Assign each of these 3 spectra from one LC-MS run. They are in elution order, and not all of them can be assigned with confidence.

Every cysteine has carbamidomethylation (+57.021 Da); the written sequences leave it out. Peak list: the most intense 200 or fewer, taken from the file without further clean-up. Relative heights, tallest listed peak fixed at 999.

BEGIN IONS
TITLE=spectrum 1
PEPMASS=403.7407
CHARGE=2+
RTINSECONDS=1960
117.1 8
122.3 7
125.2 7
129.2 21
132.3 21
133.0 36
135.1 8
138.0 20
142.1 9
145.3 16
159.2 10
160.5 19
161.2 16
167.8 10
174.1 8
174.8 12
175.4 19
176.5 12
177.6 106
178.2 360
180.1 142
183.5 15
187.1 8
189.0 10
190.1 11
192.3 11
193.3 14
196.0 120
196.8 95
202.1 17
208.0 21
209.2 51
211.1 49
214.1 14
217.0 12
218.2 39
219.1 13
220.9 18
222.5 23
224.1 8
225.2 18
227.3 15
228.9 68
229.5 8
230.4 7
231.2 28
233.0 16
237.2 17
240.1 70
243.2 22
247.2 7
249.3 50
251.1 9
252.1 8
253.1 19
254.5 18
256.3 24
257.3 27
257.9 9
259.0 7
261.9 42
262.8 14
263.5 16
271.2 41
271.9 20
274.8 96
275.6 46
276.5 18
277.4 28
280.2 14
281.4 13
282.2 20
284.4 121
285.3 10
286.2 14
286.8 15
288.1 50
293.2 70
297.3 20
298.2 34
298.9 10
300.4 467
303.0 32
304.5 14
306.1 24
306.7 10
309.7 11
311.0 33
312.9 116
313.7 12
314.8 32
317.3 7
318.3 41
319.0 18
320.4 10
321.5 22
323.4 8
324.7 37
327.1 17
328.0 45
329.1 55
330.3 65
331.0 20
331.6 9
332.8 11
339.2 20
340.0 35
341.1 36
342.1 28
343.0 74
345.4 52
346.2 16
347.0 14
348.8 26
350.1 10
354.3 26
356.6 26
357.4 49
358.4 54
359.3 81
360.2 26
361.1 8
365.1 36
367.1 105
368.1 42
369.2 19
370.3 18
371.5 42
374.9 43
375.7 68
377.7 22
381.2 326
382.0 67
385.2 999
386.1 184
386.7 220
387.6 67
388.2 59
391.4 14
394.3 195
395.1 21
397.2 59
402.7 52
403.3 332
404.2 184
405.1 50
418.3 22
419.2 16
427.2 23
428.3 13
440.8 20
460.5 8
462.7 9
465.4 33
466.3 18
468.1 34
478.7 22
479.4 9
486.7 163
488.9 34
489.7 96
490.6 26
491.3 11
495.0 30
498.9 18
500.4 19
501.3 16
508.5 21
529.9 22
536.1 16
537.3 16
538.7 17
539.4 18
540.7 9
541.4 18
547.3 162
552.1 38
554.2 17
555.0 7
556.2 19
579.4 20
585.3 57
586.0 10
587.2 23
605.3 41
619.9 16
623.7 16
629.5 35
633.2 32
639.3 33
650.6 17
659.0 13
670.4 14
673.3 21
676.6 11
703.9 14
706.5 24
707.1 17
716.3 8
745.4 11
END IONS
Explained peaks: none
Sequences that fit: no confident match

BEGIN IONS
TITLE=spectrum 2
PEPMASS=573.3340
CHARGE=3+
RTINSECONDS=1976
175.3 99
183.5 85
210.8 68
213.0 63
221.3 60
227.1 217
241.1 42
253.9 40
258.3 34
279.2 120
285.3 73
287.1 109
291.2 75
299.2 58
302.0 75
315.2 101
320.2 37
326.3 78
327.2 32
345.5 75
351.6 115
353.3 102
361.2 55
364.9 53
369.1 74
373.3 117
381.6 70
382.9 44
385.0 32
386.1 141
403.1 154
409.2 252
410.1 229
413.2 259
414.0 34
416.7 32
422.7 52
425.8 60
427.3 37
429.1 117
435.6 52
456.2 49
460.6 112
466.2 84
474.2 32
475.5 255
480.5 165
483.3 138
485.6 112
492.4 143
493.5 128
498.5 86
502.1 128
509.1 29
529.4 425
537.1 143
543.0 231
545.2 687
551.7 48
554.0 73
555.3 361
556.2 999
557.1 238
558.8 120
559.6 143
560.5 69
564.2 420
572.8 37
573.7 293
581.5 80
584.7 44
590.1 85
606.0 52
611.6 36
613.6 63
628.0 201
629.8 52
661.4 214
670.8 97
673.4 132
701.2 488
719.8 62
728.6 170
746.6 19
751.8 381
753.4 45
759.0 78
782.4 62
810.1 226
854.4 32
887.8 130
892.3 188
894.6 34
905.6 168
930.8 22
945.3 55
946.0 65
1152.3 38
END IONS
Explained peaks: none
Sequences that fit: not identified

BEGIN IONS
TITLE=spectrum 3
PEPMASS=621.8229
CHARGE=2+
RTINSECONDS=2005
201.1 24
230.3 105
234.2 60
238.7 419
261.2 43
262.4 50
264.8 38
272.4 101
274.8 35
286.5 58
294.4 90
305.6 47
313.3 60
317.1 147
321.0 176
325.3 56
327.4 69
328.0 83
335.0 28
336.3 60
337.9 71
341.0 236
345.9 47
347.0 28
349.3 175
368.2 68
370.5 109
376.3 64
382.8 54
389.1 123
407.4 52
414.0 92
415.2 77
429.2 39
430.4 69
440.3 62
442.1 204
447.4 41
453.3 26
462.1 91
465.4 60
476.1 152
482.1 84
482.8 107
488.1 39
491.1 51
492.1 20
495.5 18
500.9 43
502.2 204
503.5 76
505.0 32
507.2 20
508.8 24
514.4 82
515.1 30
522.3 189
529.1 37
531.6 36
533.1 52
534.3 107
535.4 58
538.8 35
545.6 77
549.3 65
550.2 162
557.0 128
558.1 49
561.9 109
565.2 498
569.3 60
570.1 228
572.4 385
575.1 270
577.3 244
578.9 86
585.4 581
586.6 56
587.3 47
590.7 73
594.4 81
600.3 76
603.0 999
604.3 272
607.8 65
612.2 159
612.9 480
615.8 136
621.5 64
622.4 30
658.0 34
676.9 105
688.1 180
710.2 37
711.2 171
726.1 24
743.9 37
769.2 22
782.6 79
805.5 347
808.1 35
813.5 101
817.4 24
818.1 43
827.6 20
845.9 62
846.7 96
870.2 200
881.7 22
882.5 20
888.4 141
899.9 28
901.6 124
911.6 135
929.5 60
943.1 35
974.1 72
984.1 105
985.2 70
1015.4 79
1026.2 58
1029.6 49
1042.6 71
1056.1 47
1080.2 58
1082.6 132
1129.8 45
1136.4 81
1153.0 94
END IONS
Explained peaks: none
Sequences that fit: unknown

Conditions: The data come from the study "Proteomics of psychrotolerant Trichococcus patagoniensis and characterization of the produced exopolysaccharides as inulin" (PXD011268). The sample material stems from Trichococcus patagoniensis. Digestion was done with trypsin. Instrument: LTQ Orbitrap (fragmentation by CID). MS2 resolution: low (0.5 m/z tolerance).